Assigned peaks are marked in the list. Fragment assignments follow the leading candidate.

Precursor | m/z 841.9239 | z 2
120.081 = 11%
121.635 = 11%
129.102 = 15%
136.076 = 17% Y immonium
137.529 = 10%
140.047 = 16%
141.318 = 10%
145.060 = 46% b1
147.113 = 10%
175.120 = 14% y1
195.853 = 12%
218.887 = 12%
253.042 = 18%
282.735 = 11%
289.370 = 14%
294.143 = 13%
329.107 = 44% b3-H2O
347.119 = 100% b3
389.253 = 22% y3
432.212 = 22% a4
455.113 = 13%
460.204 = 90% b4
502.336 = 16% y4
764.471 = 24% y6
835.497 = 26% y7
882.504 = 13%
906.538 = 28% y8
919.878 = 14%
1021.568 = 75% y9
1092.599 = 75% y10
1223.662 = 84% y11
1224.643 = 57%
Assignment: (+43.01)-TSDIMADAAYVILTR [90%]
Modified residues: carbamylation on the N-terminus
Calculated monoisotopic mass: 1681.8345 Da
Precursor mass error: -0.8 ppm
Share of listed intensity explained: 72%
Bond coverage: 11 of 14
Residues the ladder does not order: S2-D3, Y10-V11, L13-T14

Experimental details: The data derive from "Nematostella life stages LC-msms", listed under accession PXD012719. Species sampled: Nematostella vectensis. For digestion, trypsin was used. Note that the instrument was Q Exactive. These are deconvoluted peaks, so an ion of higher charge, the precursor included, can appear at its 1+ m/z.